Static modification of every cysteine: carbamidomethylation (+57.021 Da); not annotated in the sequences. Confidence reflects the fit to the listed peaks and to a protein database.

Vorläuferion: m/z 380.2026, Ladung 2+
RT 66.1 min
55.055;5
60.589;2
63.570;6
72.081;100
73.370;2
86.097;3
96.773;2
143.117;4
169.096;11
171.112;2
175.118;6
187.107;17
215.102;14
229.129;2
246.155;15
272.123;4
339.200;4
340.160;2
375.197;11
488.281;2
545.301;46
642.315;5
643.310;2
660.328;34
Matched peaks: V immonium (72.081), y5 (545.301), y6 (660.328), a2 (187.107), y2 (246.155), b2 (215.102), y3 (375.197), y1 (175.118), y6-H2O (642.315), b3 (272.123), internal-GL-CO (143.117), L/I immonium (86.097), y2-NH3 (229.129), y4 (488.281), internal-GL (171.112)
Peptide matches:
  VDGLEAR (prob. 99%)
Modified residues: none
Molecular formula: C31H54N10O12
Theoretical neutral mass: 758.3923 Da
Error: -2.1 ppm
Backbone bonds with an ion: 6 of 6
Order not shown by the fragments: none

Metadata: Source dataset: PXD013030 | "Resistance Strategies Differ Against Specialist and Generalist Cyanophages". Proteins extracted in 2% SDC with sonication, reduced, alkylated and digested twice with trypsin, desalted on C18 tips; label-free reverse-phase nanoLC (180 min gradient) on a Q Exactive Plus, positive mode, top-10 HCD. The sample: organism: Synechococcus; treatment: cyanophage infection. The peptides come from proteins digested with trypsin. These are HCD spectra.